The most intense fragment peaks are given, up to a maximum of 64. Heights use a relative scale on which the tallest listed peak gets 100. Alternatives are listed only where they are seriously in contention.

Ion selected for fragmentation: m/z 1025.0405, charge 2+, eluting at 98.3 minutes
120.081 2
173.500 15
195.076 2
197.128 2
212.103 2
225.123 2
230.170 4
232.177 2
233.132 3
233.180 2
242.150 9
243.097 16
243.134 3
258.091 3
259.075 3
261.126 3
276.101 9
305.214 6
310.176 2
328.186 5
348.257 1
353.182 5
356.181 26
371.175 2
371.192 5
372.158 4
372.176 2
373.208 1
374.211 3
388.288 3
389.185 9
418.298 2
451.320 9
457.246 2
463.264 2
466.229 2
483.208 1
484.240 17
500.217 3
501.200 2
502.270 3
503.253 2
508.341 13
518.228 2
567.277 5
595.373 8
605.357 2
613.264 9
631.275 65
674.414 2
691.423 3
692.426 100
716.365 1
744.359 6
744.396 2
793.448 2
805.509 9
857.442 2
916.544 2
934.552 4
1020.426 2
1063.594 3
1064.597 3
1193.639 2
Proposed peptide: [Acetyl]-AELQM[Oxidation]LLEEEIPSGK[TMTpro], 0.99
PTMs: acetylation on the N-terminus, oxidation on M5 and a TMTpro tag on K15
Formula: C83[13C]7H150N18[15N]2O31S
Calculated monoisotopic mass: 2048.0672 Da
Error: -0.4 ppm
Intensity explained: 84%
Bonds covered: 13 of 14
Taxon: Rattus norvegicus
Order not shown by the fragments: A1-E2
Peaks accounted for: EL-H2O internal = 225.12 | M[Oxidation]L-CO internal = 233.13 | LQ internal = 242.15 | b2 = 243.10 | EL internal = 243.13 | M[Oxidation]L internal = 261.13 | QM[Oxidation] internal = 276.10 | cleaved tag = 305.21 | a3 = 328.19 | ELQ-H2O internal = 353.18 | b3 = 356.18 | ELQ internal = 371.19 | LEE internal = 372.18 | M[Oxidation]LL internal = 374.21 | LQM[Oxidation] internal = 389.19 | y1 = 451.32 | b4-H2O = 466.23 | b4 = 484.24 | LQM[Oxidation]L internal = 502.27 | M[Oxidation]LLE internal = 503.25 | y2 = 508.34 | ELQM[Oxidation] internal = 518.23 | b5-CH4SO = 567.28 | y3 = 595.37 | b5-H2O = 613.26 | b5 = 631.28 | y4-H2O = 674.41 | y4 = 692.43 | a6 = 716.37 | b6 = 744.36 | b7-CH4SO = 793.45 | y5 = 805.51 | b7 = 857.44 | y6-H2O = 916.54 | y6 = 934.55 | y7 = 1063.59 | y7 M+1 = 1064.60

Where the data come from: The sample material stems from Rattus norvegicus. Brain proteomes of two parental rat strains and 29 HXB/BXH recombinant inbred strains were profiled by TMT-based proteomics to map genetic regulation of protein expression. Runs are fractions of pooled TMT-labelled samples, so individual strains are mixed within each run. Conditions of this sample: material: whole brain. Cleavage enzyme: trypsin. For these measurements the instrument was Orbitrap Fusion and fragmentation was done by HCD.